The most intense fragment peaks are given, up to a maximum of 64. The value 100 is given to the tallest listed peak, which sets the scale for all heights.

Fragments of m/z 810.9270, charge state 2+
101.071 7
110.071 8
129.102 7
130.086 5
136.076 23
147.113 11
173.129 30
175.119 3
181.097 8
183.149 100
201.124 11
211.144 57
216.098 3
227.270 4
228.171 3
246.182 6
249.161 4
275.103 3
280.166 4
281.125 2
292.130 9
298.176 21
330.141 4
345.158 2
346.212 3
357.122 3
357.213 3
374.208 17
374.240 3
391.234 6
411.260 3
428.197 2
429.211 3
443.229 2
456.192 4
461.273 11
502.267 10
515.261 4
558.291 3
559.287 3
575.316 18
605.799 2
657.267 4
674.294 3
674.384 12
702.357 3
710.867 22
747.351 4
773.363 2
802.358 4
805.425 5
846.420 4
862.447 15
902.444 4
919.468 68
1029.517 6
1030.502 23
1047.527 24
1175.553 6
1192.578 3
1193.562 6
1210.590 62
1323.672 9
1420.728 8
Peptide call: SLPIYQGGMVNSQVK
Assignment confidence: tentative
Not ruled out: SLPLYQGGMVNSQVK - tentative
Leucine and isoleucine cannot be told apart here.
Fragment annotation under the best match: imm Q at 101.071; y1-H2O at 129.102; y1-NH3 at 130.086; imm Y at 136.076; y1 at 147.113; a2 at 173.129; int LP-CO at 183.149; b2 at 201.124; int LP at 211.144; int SQ at 216.098; y2-H2O at 228.171; y2 at 246.182; b3-H2O at 280.166; int YQ at 292.130; b3 at 298.176; int NSQ at 330.141; int MVN at 345.158; y3-NH3 at 357.213; int PIY at 374.208; y3 at 374.240; b4 at 411.260; int VNSQ at 429.211; y4 at 461.273; int PIYQ at 502.267; y10-H2O^2 at 515.261; y5-NH3 at 558.291; int PIYQG at 559.287; y5 at 575.316; y11^2 at 605.799; y6 at 674.384; y13-NH3^2 at 702.357; y13^2 at 710.867; y7 at 805.425; y8 at 862.447; y9-NH3 at 902.444; y9 at 919.468; b10-NH3 at 1029.517; y10-NH3 at 1030.502; y10 at 1047.527; y11-H2O at 1192.578; y11-NH3 at 1193.562; y11 at 1210.590; y12 at 1323.672; y13 at 1420.728

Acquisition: Cleavage enzyme: trypsin. The experiment used HCD for fragmentation.